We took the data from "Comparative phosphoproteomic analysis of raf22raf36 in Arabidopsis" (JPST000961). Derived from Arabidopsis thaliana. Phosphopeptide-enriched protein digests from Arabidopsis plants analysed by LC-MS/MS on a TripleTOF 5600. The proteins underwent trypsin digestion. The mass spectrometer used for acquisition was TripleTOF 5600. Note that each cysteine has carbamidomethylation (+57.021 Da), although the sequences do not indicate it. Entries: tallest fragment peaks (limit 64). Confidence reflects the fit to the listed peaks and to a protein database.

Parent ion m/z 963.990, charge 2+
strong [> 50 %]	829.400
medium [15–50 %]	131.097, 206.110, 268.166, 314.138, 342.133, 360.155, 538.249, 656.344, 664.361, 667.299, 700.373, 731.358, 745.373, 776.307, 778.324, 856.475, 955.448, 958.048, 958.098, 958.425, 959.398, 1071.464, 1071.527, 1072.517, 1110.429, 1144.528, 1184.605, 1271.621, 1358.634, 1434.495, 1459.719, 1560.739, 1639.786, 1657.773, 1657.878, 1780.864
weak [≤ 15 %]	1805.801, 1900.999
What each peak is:
538.249,y4
667.299,y5
958.425,y7
1184.605,y9
1271.621,y10
1358.634,y11
1459.719,y12
1560.739,y13
1657.773,y14
829.400,y14++
856.475,b9
1780.864,b16
778.324,y6-NH3
1639.786,y14-H2O
Best match: LGVPTTSSLLYQEEFDK
P(correct): 0.99
Alternative assignments: none close
Modified residues: none | Elemental formula: C87H135N19O30 | Monoisotopic mass: 1925.9622 Da | Cleavages seen: 11 of 16 | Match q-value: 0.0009 | Observed mass: 1925.965 Da | Termini: one end was not made by the enzyme